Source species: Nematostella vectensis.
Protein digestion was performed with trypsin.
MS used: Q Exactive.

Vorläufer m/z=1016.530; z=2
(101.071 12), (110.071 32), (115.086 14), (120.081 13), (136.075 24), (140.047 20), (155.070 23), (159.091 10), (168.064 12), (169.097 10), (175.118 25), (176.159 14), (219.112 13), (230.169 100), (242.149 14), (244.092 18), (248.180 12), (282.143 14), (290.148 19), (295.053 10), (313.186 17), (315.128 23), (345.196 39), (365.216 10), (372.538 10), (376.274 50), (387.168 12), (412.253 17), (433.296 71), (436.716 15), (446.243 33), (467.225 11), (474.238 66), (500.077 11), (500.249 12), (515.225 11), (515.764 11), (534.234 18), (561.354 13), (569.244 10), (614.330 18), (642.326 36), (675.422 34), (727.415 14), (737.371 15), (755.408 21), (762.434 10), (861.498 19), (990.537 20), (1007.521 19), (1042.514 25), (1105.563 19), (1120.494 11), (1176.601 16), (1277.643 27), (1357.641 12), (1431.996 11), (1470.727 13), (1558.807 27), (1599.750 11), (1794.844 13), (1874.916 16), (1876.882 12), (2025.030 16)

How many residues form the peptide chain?
14 residues.

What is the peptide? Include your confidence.
[TMT6plex]-DEPALTADEWLEGK[TMT6plex]
Chance of being right: 0.90

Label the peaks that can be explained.
ion	m/z
immonium W	159.091
int(PA)	169.097
intact tag	230.169
b1+	345.196
y1+	376.274
y2+	433.296
a2+	446.243
b2+	474.238
a4+	614.330
b4+	642.326
y4+	675.422
a5+	727.415
b5+	755.408
y5+	861.498
y6+	990.537
prec-H2O++	1007.521
b8+	1042.514
y7+	1105.563
y8+	1176.601
y9+	1277.643
b10+	1357.641
b11+	1470.727
y12+	1558.807
b12+	1599.750